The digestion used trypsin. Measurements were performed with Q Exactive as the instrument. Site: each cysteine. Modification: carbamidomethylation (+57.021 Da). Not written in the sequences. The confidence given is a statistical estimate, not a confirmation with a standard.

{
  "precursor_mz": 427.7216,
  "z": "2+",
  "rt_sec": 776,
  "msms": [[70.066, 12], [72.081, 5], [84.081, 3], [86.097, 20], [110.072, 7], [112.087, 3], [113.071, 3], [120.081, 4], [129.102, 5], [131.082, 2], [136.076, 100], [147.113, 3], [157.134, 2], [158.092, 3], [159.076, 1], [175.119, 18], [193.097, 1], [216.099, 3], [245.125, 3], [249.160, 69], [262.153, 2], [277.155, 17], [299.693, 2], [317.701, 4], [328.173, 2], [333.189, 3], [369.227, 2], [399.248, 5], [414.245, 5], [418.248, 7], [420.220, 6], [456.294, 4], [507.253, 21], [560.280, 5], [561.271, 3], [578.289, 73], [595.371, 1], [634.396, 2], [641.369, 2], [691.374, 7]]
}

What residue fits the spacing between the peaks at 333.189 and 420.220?
With a residue mass of 87.032, serine (S) matches the gap of 87.031.

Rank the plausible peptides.
#1 YLASSASR: 99%

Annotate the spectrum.
86.097 (Imm-L/I), 112.087 (Imm-R-NH3), 131.082 (internal-AS-CO), 136.076 (Imm-Y), 158.092 (y1-NH3), 159.076 (internal-AS), 175.119 (y1), 245.125 (y2-NH3), 249.160 (a2), 262.153 (y2), 277.155 (b2), 333.189 (y3), 420.220 (y4), 507.253 (y5), 560.280 (y6-H2O), 578.289 (y6), 691.374 (y7)

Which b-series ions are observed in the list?
b2.